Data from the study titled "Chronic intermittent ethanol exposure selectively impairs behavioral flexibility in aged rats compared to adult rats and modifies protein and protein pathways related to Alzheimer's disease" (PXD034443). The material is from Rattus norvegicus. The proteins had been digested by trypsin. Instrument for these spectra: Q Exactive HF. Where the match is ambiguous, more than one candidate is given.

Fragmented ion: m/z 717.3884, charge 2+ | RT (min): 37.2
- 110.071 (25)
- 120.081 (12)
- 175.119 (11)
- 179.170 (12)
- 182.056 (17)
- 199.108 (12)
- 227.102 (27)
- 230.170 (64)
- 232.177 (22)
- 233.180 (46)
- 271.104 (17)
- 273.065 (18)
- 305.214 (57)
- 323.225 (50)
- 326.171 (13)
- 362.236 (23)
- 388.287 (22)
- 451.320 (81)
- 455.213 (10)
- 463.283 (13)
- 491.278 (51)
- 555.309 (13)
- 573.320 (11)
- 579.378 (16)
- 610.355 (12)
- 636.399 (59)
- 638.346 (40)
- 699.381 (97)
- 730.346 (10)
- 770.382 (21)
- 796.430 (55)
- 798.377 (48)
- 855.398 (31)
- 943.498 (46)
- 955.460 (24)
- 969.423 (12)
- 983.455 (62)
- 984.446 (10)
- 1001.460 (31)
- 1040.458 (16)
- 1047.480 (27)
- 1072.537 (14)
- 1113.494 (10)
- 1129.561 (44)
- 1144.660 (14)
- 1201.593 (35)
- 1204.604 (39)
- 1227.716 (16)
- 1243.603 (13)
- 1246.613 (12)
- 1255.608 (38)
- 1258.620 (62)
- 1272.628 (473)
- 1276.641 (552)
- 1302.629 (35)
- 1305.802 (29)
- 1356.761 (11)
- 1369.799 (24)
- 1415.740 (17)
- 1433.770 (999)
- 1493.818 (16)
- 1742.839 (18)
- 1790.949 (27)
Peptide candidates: {"[+304.2071]-GEFC[+57.0215]GQK[+304.2071]": 0.99}
Modifications: a TMTpro tag on the N-terminus, carbamidomethylation on C4 and a TMTpro tag on K7
Elemental formula: C50[13C]14H102N12[15N]4O18S
Monoisotopic mass: 1432.7630 Da
Error: -0.5 ppm
Bonds covered: 6 of 6
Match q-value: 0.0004
Source protein: Choline transporter-like protein 2 (Slc44a2, B4F795)
Position in protein: 71-77
Species: Rattus norvegicus
Stretches of unproven order: none
Annotated peaks:
imm. F	120.081
intact tag	305.214
b1	362.236
y1	451.320
a2	463.283
b2	491.278
y2	579.378
a3	610.355
y3	636.399
b3	638.346
a4	770.382
y4	796.430
b4	798.377
b5	855.398
y5	943.498
a6	955.460
b6	983.455
y6	1072.537
precursor	1433.770